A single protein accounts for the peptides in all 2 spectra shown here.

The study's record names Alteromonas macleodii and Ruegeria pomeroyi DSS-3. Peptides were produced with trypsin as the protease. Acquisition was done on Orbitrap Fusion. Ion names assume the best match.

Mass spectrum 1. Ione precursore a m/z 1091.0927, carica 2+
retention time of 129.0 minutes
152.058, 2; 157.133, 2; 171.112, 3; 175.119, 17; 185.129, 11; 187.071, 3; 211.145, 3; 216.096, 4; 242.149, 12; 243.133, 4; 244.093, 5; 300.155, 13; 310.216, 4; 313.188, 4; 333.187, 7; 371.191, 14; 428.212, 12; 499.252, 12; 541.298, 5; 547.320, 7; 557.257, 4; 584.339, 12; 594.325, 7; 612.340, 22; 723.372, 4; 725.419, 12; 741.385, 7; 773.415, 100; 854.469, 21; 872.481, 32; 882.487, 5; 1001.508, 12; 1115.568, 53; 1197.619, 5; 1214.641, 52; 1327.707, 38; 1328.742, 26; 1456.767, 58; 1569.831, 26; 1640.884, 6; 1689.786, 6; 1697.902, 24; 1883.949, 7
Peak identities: 175.12 -> y1 +R | 333.19 -> y3 +SA | 547.32 -> y5 +TL | 773.42 -> y7 +PE | 872.48 -> y8 +V | 1115.57 -> y10 +NE | 1214.64 -> y11 +V | 1327.71 -> y12 +I | 1456.77 -> y13 +E | 1569.83 -> y14 +I | 1640.88 -> y15 +A | 1697.90 -> y16 +G | 1883.95 -> y18 +GE | 185.13 -> b2 +LA | 541.30 -> b6 | 612.34 -> b7 +A | 725.42 -> b8 +I | 854.47 -> b9 +E | 1197.62 -> y11-NH3 | 594.33 -> b7-H2O | 157.13 -> a2 | 584.34 -> a7 | 171.11 -> int. LG | 187.07 -> int. GE | 216.10 -> int. NE-CO | 242.15 -> int. ALG | 243.13 -> int. IE | 244.09 -> int. NE | 300.16 -> int. LGE | 371.19 -> int. ALGE
Best hit: LALGEGAIEIVNEVPETLSAR - confident

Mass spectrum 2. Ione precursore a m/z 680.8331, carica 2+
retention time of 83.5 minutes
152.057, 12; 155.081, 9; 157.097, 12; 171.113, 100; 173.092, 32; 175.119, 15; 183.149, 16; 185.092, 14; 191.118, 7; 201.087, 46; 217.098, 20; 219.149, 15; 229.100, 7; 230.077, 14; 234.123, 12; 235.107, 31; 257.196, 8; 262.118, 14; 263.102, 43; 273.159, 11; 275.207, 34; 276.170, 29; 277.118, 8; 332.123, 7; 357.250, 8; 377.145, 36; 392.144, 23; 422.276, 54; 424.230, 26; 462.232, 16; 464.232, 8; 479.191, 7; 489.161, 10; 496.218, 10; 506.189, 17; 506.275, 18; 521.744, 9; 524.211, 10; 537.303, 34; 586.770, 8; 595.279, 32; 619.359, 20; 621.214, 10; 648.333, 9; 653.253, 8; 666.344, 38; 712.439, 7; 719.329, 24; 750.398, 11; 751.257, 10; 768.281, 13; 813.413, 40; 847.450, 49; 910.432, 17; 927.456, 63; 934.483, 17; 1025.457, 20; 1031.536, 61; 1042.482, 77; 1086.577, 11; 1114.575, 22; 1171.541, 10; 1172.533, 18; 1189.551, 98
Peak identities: 175.12 -> y1 +R | 506.28 -> y4 +TMV | 619.36 -> y5 +L | 750.40 -> y6 +M | 847.45 -> y7 +P | 424.23 -> y7^2+ | 934.48 -> y8 +S | 1031.54 -> y9 +P | 201.09 -> b2 +AE | 173.09 -> a2
Best hit: AEEPSPMLTMVR - confident
Likely also present: AVFDNFEDFKK/2 at m/z 680.33, with 171.11 -> b2 | 275.21 -> y2 | 422.28 -> y3 | 537.30 -> y4 | 666.34 -> y5 | 813.41 -> y6 | 927.46 -> y7 | 1042.48 -> y8 | 1189.55 -> y9

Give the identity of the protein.
histidine kinase (SPO0541, Q5LW02, Ruegeria pomeroyi).

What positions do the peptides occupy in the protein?
AEEPSPMLTMVR (302-313), LALGEGAIEIVNEVPETLSAR (327-347).

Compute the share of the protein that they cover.
33 of 461 amino acid residues (7%).